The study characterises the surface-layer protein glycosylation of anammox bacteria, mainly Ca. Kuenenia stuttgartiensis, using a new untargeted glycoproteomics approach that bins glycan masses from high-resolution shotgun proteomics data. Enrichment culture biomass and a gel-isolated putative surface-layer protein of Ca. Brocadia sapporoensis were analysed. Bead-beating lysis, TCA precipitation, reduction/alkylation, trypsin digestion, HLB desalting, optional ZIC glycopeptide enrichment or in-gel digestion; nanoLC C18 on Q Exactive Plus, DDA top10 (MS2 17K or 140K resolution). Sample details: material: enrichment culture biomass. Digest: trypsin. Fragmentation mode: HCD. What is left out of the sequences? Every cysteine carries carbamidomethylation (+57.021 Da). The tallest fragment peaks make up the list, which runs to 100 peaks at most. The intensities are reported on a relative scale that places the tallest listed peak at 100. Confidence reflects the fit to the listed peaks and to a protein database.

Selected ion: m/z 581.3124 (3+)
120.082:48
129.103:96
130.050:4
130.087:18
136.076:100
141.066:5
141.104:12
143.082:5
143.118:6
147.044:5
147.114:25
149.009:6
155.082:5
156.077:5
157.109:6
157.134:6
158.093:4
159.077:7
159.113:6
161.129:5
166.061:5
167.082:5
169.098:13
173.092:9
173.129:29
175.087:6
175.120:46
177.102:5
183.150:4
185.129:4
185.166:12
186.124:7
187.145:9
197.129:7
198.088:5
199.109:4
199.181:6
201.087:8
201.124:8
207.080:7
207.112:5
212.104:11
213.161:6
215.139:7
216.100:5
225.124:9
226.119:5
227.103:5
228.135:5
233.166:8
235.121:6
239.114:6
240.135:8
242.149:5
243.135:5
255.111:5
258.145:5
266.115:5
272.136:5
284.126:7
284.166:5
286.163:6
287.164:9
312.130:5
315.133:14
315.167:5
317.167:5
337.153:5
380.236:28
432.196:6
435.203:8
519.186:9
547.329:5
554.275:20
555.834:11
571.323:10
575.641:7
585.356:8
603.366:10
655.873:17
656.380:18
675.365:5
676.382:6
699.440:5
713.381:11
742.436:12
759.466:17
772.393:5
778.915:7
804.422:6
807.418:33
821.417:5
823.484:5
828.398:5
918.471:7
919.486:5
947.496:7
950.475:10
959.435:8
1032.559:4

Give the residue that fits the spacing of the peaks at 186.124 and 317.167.
The peaks are 131.043 apart, matching methionine (M) with residue mass 131.040.

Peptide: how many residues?
Length: 15 residues.

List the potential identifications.
KGMDAELTHPAIFRR
Confidence in the match: 99%
Other possibilities: nothing close

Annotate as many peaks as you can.
- imm. F, 120.082
- y1, 175.120
- y14^2, 807.418
- y6^2, 380.236
- y11^2 M+1, 656.380
- y6, 759.466
- y11^2, 655.873
- b2-17, 169.098
- y6-17, 742.436
- y12^2, 713.381
- y9^2, 555.834
- int(PAIFR), 585.356
- b2, 186.124
- y13^2, 778.915
- precursor-17^3, 575.641
- y1-18, 157.109
- b4, 432.196
- b8-18, 828.398
- b3, 317.167
- y1-17, 158.093

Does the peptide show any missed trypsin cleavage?
Yes; the enzyme missed 2, after K1 and R14.